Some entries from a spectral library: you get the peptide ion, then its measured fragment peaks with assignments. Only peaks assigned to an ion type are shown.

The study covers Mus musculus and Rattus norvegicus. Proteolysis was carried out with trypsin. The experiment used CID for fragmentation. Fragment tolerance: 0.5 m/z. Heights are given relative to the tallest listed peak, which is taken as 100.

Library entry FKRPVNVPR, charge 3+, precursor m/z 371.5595
120.02 | 16.7 immonium F; 175.10 | 7.6 y1; 272.15 | 30.5 y2; 276.27 | 3.3 b2; 419.39 | 100.0 y7++
483.46 | 77.7 y8++; 485.31 | 14.5 y4; 628.43 | 3.9 b5; 681.46 | 2.9 y6; 742.54 | 2.1 b6
How sure: 99%

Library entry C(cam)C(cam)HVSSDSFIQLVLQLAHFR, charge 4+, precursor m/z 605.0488
322.26 | 14.2 y2; 386.30 | 5.9 y6++; 423.85 | 6.9 b7++; 446.71 | 12.5 y11+++; 458.16 | 18.2 b3
459.21 | 15.5 y3; 467.08 | 11.2 b8++; 492.39 | 42.9 y8++; 530.22 | 22.6 y4; 548.94 | 67.4 y9++
557.15 | 6.6 b4; 613.04 | 37.2 y10++; 643.37 | 23.6 y5; 661.39 | 17.7 b11++; 669.56 | 100.0 y11++
708.88 | 6.4 b12-H2O++; 717.92 | 12.2 b12++; 743.13 | 37.6 y12++; 771.45 | 16.8 y6; 772.45 | 7.2 y6 isotope
786.68 | 26.2 y13++; 844.09 | 19.8 y14++; 846.18 | 7.7 b7; 884.54 | 15.6 y7; 885.48 | 4.5 y7 isotope
887.58 | 20.5 y15++; 915.27 | 5.3 b8-H2O; 931.34 | 12.2 y16++; 933.43 | 11.7 b8; 983.68 | 8.4 y8
1062.42 | 11.4 b9-H2O; 1080.35 | 18.2 b9; 1081.36 | 8.4 b9 isotope; 1193.59 | 4.1 b10
How sure: 99%